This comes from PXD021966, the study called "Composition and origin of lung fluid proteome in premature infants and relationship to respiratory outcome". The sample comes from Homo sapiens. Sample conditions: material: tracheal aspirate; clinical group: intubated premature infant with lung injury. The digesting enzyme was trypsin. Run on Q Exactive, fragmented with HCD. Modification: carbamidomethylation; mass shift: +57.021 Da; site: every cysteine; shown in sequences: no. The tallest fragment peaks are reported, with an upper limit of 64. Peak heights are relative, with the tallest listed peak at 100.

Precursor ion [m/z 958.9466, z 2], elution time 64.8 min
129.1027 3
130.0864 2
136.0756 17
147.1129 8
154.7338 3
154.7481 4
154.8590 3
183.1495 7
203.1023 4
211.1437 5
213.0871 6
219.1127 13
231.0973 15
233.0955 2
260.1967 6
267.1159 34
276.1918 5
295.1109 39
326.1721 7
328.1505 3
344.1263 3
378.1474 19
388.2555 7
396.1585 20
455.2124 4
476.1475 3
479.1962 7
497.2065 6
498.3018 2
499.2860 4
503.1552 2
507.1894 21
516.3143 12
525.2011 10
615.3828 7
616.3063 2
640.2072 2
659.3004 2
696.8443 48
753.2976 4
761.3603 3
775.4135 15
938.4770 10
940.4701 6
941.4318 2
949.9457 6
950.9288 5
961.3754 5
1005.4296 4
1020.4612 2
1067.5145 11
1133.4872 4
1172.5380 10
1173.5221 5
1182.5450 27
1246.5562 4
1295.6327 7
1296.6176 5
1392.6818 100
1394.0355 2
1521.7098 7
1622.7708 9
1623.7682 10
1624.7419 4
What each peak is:
* 147.1129 = y1 +K
* 260.1967 = y2 +L
* 388.2555 = y3 +Q
* 516.3143 = y4 +Q
* 615.3828 = y5 +V
* 775.4135 = y6 +C
* 938.4770 = y7 +Y
* 1067.5145 = y8 +E
* 1182.5450 = y9 +D
* 1295.6327 = y10 +I
* 1392.6818 = y11 +P
* 696.8443 = y11++
* 761.3603 = y12++ +E
* 1622.7708 = y13 +T
* 295.1109 = b2 +YM
* 396.1585 = b3 +T
* 525.2011 = b4 +E
* 129.1027 = y1-H2O
* 130.0864 = y1-NH3
* 498.3018 = y4-H2O
* 499.2860 = y4-NH3
* 378.1474 = b3-H2O
* 507.1894 = b4-H2O
* 267.1159 = a2
* 497.2065 = a4
* 183.1495 = PI-CO internal
* 203.1023 = TE-CO internal
* 211.1437 = PI internal
* 213.0871 = TE-H2O internal
* 231.0973 = TE internal
* 233.0955 = MT internal
* 326.1721 = PID internal
* 328.1505 = TEP internal
* 455.2124 = EPID internal
* 136.0756 = Y immonium
* 1623.7682 = y13 isotope
Best candidate: YMTEPIDEYCVQQLK (confidence 99%)
Modifications: only the fixed ones; Chemical formula: C84H129N19O28S2; Calculated mass: 1915.8696 Da; Bonds covered: 13 of 14; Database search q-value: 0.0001; Neutral mass: 1915.879 Da; Termini: one end was not made by the enzyme; Order taken from the database: Y1-M2